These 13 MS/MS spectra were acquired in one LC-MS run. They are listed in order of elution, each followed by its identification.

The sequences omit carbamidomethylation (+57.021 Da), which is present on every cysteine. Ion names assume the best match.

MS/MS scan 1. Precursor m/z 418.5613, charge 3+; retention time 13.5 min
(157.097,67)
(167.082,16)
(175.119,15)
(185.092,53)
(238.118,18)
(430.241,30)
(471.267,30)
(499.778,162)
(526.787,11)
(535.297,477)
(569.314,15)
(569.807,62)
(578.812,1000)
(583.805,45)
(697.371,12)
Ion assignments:
578.812,y(12)++
535.297,y(11)++
499.778,y(10)++
157.097,a(2)+
569.807,y(12)-H2O++
185.092,b(2)+
471.267,y(9)++
430.241,y(4)+
238.118,b(3)-H2O+
167.082,b(2)-H2O+
569.314,y(5)-NH3+
175.119,y(1)+
697.371,y(6)-NH3+
526.787,y(11)-NH3++
Call: PSAGGGLQRPASR
Estimated probability: 99%
Close rivals: nothing close

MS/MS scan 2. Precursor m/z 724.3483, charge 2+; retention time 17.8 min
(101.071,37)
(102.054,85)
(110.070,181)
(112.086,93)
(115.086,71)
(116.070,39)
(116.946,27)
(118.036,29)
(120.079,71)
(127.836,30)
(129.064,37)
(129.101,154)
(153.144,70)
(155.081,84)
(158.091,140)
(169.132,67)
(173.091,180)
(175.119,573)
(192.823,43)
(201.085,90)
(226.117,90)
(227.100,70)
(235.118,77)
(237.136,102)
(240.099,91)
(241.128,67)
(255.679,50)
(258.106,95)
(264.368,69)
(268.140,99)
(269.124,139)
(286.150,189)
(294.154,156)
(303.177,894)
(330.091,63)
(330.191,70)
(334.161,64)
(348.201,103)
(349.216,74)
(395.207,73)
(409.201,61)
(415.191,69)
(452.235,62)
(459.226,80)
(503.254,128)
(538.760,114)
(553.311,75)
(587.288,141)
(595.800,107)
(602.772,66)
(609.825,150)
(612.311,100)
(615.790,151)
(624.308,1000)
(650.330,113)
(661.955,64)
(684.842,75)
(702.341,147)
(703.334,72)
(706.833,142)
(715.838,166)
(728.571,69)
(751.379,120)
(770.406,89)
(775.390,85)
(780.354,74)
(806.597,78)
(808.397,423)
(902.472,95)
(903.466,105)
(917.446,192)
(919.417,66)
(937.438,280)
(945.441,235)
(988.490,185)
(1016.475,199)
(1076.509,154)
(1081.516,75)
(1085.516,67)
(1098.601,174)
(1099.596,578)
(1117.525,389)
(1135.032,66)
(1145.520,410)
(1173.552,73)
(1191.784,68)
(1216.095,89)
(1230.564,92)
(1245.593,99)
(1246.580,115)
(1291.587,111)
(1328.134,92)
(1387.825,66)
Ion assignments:
624.308,y(11)++
303.177,y(2)+
175.119,y(1)+
808.397,y(7)+
1145.520,b(11)+
1117.525,a(11)+
937.438,y(8)+
945.441,b(9)+
1016.475,b(10)+
917.446,a(9)+
286.150,y(2)-NH3+
988.490,a(10)+
173.091,a(2)+
715.838,precursor-NH3++
1076.509,y(9)-NH3+
615.790,y(11)-NH3++
587.288,y(10)-NH3++
158.091,y(1)-NH3+
503.254,y(4)+
751.379,y(6)+
538.760,y(9)-NH3++
650.330,y(5)+
595.800,y(10)++
258.106,b(3)+
112.086,immonium R-NH3
1230.564,y(11)-NH3+
240.099,b(3)-H2O+
201.085,b(2)+
102.054,immonium E
155.081,int. GP
780.354,b(8)-H2O+
1173.552,y(10)-NH3+
120.079,immonium F
415.191,y(3)-NH3+
919.417,y(8)-H2O+
101.071,immonium Q
Call: AEGPREGTFAEQR
Estimated probability: 99%
Close rivals: nothing close

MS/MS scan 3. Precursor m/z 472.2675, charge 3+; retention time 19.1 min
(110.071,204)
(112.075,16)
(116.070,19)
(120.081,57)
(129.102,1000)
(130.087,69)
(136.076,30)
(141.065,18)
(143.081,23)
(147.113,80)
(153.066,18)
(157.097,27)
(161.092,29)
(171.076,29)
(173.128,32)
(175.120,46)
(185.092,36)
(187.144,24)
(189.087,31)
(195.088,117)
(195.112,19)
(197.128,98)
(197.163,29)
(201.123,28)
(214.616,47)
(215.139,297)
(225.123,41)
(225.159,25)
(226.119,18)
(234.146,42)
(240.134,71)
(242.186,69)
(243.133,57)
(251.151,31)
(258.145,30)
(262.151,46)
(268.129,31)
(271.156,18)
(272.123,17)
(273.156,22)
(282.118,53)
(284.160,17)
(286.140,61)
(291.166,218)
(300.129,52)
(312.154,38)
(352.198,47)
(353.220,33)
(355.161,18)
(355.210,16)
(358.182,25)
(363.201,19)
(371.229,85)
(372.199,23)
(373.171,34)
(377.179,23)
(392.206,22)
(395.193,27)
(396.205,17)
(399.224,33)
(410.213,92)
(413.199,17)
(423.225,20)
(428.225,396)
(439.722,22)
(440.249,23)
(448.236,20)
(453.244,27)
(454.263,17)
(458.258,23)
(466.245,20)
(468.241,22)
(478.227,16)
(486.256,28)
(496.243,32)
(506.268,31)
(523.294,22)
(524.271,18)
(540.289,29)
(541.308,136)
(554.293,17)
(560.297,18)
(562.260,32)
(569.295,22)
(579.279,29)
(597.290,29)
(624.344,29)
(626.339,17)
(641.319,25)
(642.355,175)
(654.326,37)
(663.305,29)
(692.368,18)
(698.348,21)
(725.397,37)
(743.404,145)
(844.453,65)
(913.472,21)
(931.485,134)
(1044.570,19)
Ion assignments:
129.102,y(1)-H2O+
428.225,y(4)+
215.139,int. TI
291.166,y(3)+
110.071,immonium H
642.355,y(6)+
743.404,y(7)+
541.308,y(5)+
931.485,y(9)+
195.088,int. HG
197.128,int. TI-H2O
410.213,y(4)-H2O+
371.229,b(3)+
147.113,y(1)+
240.134,int. KE-H2O
242.186,b(2)+
130.087,y(1)-NH3+
844.453,y(8)+
243.133,int. EL
282.118,int. HGS
214.616,y(4)++
352.198,int. TIH
262.151,y(5)-H2O++
234.146,y(2)+
225.123,int. EL-H2O
725.397,y(7)-H2O+
353.220,b(3)-H2O+
173.128,int. LS-CO
189.087,int. ST
251.151,int. IH
258.145,int. KE
624.344,y(6)-H2O+
161.092,int. ST-CO
171.076,int. ST-H2O
201.123,int. LS
453.244,int. TTIH
225.159,b(2)-NH3+
187.144,int. TI-CO
458.258,int. KELS
273.156,y(3)-H2O+
523.294,y(5)-H2O+
913.472,y(9)-H2O+
466.245,y(9)++
363.201,y(7)-H2O++
1044.570,y(10)+
271.156,y(5)++
626.339,b(12)-NH3++
Call: LKELSTTTIHGSK
Estimated probability: 99%
Close rivals: nothing close

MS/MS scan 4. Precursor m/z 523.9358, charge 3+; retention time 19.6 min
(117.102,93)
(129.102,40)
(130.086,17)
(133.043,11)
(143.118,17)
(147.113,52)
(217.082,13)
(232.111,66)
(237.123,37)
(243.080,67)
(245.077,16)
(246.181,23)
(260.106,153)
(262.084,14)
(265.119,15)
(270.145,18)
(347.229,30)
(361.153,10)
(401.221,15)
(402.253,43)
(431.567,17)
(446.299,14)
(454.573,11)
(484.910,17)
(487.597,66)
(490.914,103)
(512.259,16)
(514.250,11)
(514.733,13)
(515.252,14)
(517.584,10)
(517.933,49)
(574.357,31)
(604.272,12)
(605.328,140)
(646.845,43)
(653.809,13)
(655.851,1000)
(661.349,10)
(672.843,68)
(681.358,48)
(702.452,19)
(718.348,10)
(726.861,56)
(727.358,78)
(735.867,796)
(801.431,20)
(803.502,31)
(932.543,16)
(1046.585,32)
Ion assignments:
655.851,y(11)++
735.867,y(12)++
260.106,b(2)+
605.328,y(10)++
490.914,y(12)+++
727.358,y(12)-NH3++
232.111,a(2)+
726.861,y(12)-H2O++
147.113,y(1)+
517.933,precursor-H2O+++
402.253,y(7)++
646.845,y(11)-H2O++
129.102,y(1)-H2O+
237.123,int. TY-CO
1046.585,y(9)+
803.502,y(7)+
574.357,y(5)+
347.229,y(3)+
246.181,y(2)+
702.452,y(6)+
130.086,y(1)-NH3+
932.543,y(8)+
265.119,int. TY
262.084,int. CT
446.299,y(4)+
653.809,b(11)-H2O++
133.043,immonium C(cam)
361.153,b(3)+
Call: VCTYNETKQVTVK
Estimated probability: 99%
Close rivals: nothing close

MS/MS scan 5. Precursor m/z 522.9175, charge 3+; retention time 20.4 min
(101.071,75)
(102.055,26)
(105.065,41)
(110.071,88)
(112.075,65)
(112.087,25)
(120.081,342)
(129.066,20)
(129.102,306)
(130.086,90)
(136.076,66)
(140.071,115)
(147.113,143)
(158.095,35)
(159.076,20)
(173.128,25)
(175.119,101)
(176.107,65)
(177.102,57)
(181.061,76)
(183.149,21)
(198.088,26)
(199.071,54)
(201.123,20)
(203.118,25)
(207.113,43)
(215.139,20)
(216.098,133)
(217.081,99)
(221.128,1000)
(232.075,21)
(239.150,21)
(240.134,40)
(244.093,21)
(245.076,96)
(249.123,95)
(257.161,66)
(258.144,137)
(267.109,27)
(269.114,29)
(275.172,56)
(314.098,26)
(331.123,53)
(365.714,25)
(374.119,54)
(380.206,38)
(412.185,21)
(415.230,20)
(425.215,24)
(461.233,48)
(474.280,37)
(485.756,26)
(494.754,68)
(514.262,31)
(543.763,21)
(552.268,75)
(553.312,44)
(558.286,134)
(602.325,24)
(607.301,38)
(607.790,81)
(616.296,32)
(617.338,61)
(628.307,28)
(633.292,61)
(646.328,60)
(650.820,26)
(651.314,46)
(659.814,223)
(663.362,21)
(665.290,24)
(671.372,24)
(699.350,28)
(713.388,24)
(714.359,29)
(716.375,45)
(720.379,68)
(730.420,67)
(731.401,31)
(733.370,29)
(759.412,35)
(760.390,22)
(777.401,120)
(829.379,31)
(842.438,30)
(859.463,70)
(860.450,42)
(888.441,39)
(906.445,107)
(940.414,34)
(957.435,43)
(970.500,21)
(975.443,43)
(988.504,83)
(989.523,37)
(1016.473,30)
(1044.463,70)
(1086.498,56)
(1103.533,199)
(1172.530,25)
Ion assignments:
221.128,a(2)+
120.081,immonium F
129.102,y(1)-H2O+
659.814,y(11)++
1103.533,y(9)+
147.113,y(1)+
258.144,y(2)-NH3+
216.098,int. SQ
217.081,int. DE-CO
245.076,int. DE
249.123,b(2)+
130.086,y(1)-NH3+
988.504,y(8)+
607.790,y(10)-NH3++
101.071,immonium Q
552.268,y(9)++
859.463,y(7)+
494.754,y(8)++
730.420,y(6)+
257.161,y(2)-H2O+
617.338,y(5)+
1086.498,y(9)-NH3+
275.172,y(2)+
374.119,int. DEE
331.123,int. SQD
461.233,y(4)+
607.301,y(10)-H2O++
616.296,y(10)++
842.438,y(7)-NH3+
485.756,y(8)-H2O++
102.055,immonium E
198.088,int. SQ-H2O
365.714,y(6)++
112.087,immonium R-NH3
713.388,y(6)-NH3+
543.763,y(9)-NH3++
244.093,int. QD
970.500,y(8)-H2O+
Call: TFSQDEELRGEQK
Estimated probability: 99%
Close rivals: nothing close

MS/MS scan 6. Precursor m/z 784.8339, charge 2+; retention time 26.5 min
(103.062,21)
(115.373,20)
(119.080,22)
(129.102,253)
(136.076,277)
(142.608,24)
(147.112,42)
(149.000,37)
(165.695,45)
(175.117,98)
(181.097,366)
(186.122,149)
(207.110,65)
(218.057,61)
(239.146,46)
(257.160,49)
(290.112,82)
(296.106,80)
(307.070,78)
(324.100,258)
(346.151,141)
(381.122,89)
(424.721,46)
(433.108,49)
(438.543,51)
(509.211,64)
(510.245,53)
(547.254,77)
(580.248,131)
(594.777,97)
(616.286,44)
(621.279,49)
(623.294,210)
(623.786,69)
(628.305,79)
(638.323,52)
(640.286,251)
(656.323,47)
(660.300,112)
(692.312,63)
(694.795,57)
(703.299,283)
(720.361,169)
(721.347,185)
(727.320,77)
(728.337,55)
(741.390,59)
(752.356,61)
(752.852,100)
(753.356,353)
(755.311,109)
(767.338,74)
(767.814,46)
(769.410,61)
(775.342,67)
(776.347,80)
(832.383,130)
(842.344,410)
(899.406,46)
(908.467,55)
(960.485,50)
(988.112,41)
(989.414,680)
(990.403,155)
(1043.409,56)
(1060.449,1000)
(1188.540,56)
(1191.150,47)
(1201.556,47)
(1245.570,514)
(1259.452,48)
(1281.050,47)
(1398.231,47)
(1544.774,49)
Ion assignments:
1060.449,y(9)+
989.414,y(8)+
1245.570,y(11)+
842.344,y(7)+
703.299,y(12)++
136.076,immonium Y
324.100,b(2)+
640.286,y(5)+
623.294,y(11)++
186.122,int. GK
346.151,int. CGK
580.248,b(5)+
755.311,y(6)+
175.117,y(1)+
594.777,y(10)++
381.122,b(3)+
296.106,a(2)+
727.320,b(6)+
509.211,b(4)+
218.057,int. CG
694.795,y(12)-NH3++
1188.540,y(10)+
1043.409,y(9)-NH3+
257.160,int. GKA
Call: YCGKAFSDCTGFR
Estimated probability: 99%
Close rivals: nothing close

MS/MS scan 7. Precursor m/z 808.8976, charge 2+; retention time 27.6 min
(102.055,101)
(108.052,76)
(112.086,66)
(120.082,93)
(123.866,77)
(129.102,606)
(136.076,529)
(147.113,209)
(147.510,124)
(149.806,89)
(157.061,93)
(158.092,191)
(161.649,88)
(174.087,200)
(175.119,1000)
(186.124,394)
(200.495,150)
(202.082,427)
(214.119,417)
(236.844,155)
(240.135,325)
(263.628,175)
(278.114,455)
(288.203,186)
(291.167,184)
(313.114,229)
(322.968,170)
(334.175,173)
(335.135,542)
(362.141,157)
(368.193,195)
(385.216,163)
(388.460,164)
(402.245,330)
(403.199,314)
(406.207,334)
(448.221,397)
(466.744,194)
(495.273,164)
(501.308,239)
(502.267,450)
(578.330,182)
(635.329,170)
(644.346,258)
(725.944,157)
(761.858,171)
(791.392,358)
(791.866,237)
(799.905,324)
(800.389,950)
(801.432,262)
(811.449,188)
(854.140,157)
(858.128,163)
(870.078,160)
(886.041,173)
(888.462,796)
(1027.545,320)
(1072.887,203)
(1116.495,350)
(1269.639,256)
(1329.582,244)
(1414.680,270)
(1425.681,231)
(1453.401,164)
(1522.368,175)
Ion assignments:
175.119,y(1)+
800.389,precursor-NH3++
888.462,y(7)+
202.082,b(2)+
1116.495,b(9)+
402.245,y(3)+
799.905,precursor-H2O++
1027.545,y(8)-NH3+
801.432,y(6)+
1269.639,y(10)-NH3+
1329.582,b(11)+
501.308,y(4)+
313.114,b(3)-H2O+
174.087,a(2)+
158.092,y(1)-NH3+
288.203,y(2)+
635.329,y(10)-NH3++
385.216,y(3)-NH3+
102.055,immonium E
112.086,immonium R-NH3
Call: NSENQRSWNVNLR
Estimated probability: 99%
Close rivals: nothing close

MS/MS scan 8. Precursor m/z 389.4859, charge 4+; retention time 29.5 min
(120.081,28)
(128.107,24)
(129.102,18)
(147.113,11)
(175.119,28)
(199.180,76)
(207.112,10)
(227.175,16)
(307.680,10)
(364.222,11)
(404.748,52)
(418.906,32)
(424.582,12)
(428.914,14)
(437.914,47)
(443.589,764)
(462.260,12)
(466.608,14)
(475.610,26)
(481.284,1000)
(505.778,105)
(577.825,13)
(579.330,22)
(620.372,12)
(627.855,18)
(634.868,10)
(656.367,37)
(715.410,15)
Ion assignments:
481.284,y(12)+++
443.589,y(11)+++
199.180,a(2)+
656.367,y(11)-NH3++
175.119,y(1)+
120.081,immonium F
579.330,y(9)-NH3++
627.855,y(10)-NH3++
227.175,b(2)+
715.410,y(6)+
424.582,y(10)+++
Call: LLGPFRRPTTQLR
Estimated probability: 90%
Close rivals: nothing close

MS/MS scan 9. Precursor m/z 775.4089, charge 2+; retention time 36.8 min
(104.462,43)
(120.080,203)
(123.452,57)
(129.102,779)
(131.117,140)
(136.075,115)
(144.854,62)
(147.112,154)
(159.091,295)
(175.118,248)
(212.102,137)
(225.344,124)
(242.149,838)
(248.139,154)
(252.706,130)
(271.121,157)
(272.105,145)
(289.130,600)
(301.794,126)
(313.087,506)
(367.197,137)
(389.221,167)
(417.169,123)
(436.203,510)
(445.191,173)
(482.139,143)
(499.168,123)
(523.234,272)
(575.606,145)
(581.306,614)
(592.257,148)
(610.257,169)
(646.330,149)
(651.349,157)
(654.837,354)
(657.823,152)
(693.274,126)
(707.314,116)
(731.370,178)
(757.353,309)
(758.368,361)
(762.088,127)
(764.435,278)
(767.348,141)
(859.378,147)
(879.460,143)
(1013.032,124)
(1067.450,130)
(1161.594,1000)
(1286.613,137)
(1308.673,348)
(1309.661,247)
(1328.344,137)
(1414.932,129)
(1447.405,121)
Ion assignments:
1161.594,y(10)+
242.149,b(2)+
129.102,y(1)-H2O+
581.306,y(10)++
654.837,y(11)++
1308.673,y(11)+
764.435,y(6)+
120.080,immonium F
389.221,b(3)+
651.349,y(5)+
147.112,y(1)+
646.330,y(11)-NH3++
879.460,y(7)+
Call: IQFPNADLNSRFK
Estimated probability: 99%
Close rivals: nothing close

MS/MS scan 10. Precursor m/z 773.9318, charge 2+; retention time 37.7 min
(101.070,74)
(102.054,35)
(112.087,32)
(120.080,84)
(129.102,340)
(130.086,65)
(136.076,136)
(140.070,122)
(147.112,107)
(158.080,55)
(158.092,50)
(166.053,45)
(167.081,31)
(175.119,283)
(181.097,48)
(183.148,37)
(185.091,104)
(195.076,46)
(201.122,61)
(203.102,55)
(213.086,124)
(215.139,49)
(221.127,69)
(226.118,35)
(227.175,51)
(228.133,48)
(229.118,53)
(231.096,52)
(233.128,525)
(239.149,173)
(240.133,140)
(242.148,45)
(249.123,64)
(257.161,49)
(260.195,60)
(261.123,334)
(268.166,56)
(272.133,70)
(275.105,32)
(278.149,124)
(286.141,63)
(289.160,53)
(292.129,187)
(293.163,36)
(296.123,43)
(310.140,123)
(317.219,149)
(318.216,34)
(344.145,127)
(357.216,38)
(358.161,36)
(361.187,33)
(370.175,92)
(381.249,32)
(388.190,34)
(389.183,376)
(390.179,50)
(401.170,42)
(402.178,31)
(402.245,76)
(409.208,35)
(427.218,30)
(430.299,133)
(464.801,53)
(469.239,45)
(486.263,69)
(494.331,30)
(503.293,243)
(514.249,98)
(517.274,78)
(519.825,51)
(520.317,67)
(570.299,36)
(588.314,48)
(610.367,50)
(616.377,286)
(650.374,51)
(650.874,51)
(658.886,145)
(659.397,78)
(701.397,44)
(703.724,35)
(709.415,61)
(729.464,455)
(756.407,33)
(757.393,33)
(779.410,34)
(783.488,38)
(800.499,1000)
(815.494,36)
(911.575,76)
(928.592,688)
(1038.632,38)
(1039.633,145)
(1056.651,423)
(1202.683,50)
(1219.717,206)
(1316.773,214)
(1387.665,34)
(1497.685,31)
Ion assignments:
800.499,y(7)+
928.592,y(8)+
233.128,int. PY-CO
729.464,y(6)+
1056.651,y(9)+
389.183,int. PYQ
261.123,int. PY
616.377,y(5)+
175.119,y(1)+
503.293,y(4)+
1316.773,y(11)+
1219.717,y(10)+
292.129,int. YQ
1039.633,y(9)-NH3+
658.886,y(11)++
136.076,immonium Y
213.086,b(2)-H2O+
310.140,b(3)-H2O+
517.274,int. PYQK
911.575,y(8)-NH3+
402.245,y(3)+
101.070,immonium Q
272.133,y(2)-NH3+
486.263,y(4)-NH3+
520.317,y(9)-NH3++
709.415,y(12)++
203.102,a(2)+
464.801,y(8)++
289.160,y(2)+
231.096,b(2)+
650.874,y(11)-NH3++ iso1
519.825,y(9)-H2O++
650.374,y(11)-NH3++
227.175,int. LL
610.367,y(10)++
1202.683,y(10)-NH3+
158.092,y(1)-NH3+
215.139,int. LT
257.161,int. QK
228.133,int. LN
588.314,int. PYQKA
701.397,int. PYQKAL
1038.632,y(9)-H2O+
102.054,a(1)+
112.087,immonium R-NH3
Call: ETPYQKALLTLNR
Estimated probability: 99%
Close rivals: nothing close

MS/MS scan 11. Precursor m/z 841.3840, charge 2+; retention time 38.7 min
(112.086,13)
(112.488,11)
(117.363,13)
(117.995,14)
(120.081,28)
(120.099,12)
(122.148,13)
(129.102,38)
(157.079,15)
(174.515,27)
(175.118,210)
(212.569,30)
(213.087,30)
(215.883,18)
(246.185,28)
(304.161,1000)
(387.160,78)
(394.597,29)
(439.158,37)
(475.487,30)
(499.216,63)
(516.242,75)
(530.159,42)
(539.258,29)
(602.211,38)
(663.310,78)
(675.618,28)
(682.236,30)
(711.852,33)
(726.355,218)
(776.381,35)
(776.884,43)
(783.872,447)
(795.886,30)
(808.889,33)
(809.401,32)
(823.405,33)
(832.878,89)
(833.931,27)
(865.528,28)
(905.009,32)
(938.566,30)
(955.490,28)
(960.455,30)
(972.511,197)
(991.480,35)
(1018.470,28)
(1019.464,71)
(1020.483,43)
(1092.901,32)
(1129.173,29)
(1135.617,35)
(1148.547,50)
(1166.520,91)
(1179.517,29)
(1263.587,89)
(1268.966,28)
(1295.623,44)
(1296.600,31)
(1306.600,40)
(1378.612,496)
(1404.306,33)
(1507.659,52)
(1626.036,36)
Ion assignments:
304.161,y(2)+
1378.612,b(11)+
783.872,y(12)++
726.355,y(11)++
175.118,y(1)+
972.511,y(8)+
1166.520,b(9)+
1263.587,b(10)+
832.878,precursor-NH3++
387.160,b(3)+
663.310,y(5)+
516.242,y(4)+
1019.464,b(8)+
499.216,y(4)-NH3+
1507.659,b(12)+
1295.623,y(10)+
530.159,b(4)-NH3+
776.381,y(6)+
213.087,int. PD
120.081,immonium F
955.490,y(8)-NH3+
112.086,immonium R-NH3
Call: DDRCYPVIFPDER
Estimated probability: 99%
Close rivals: nothing close

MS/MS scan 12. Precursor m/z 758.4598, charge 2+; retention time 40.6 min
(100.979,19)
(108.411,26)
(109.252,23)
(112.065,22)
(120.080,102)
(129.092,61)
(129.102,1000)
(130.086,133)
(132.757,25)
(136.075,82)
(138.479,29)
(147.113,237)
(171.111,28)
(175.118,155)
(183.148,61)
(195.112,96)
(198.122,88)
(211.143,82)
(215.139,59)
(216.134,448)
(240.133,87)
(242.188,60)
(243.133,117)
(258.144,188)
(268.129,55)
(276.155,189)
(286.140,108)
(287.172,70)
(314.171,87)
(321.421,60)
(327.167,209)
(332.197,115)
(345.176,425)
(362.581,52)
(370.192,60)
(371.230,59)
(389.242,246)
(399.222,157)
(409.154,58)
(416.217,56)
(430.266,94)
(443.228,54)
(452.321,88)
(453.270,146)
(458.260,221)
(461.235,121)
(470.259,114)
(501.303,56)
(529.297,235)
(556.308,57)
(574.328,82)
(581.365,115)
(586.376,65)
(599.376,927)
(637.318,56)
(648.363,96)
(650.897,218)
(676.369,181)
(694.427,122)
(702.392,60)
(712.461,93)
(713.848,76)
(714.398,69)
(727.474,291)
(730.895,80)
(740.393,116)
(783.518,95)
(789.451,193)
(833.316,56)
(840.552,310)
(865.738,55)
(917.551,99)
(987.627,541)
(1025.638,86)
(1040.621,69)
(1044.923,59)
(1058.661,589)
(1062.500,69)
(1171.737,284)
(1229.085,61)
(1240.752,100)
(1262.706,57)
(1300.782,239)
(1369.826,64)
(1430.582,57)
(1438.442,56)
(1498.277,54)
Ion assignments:
129.102,y(1)-H2O+
599.376,y(5)+
1058.661,y(9)+
987.627,y(8)+
216.134,b(2)+
345.176,b(3)+
840.552,y(7)+
727.474,y(6)+
1171.737,y(10)+
389.242,y(3)+
1300.782,y(11)+
147.113,y(1)+
529.297,b(5)+
458.260,b(4)+
650.897,y(11)++
327.167,b(3)-H2O+
789.451,b(7)+
276.155,y(2)+
258.144,y(2)-H2O+
676.369,b(6)+
453.270,int. PILE
130.086,y(1)-NH3+
243.133,int. EL
332.197,int. LAF
581.365,y(5)-H2O+
120.080,immonium F
1240.752,b(11)+
917.551,b(8)+
430.266,a(4)+
452.321,int. LKPI
198.122,b(2)-H2O+
314.171,int. ELA
211.143,int. PI
586.376,y(10)++
1369.826,b(12)+
183.148,int. PI-CO
242.188,int. LK
215.139,int. EL-CO
371.230,y(3)-H2O+
501.303,a(5)+
Call: SKELAFLKPILEK
Estimated probability: 99%
Close rivals: nothing close

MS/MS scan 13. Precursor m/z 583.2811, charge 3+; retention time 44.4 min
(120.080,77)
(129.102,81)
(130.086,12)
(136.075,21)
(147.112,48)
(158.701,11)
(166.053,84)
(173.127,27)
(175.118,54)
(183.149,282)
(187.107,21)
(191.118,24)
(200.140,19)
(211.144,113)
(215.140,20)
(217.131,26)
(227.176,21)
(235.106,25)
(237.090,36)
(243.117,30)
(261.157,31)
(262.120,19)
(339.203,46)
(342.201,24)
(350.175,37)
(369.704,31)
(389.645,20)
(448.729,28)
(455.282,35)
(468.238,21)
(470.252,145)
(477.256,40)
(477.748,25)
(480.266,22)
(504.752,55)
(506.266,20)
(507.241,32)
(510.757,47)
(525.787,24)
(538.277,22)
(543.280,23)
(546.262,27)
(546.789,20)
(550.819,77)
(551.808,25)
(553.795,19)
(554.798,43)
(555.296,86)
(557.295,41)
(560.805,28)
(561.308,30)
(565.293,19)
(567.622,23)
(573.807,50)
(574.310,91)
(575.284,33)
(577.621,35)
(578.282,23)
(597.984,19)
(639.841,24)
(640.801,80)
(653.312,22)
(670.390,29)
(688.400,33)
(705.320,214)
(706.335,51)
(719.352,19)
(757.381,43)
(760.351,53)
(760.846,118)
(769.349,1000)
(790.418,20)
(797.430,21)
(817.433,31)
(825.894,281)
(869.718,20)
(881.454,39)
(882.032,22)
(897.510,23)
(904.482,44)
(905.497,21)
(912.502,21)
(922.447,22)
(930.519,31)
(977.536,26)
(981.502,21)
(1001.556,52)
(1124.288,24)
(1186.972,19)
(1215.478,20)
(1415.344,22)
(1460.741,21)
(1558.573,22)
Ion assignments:
769.349,y(11)++
183.149,a(2)+
825.894,y(12)++
705.320,y(10)++
760.846,y(11)-NH3++
211.144,b(2)+
640.801,y(9)++
120.080,immonium F
175.118,y(1)+
760.351,y(11)-H2O++
510.757,y(7)++
339.203,b(3)+
575.284,y(8)++
468.238,b(4)+
136.075,immonium Y
Call: PIQEMEFYMRTFR
Estimated probability: 99%
Close rivals: nothing close

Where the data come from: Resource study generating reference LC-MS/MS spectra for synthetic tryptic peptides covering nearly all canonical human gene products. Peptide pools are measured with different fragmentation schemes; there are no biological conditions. Sample details: run type: standard. Fragmented using HCD. The peptides are synthetic standards.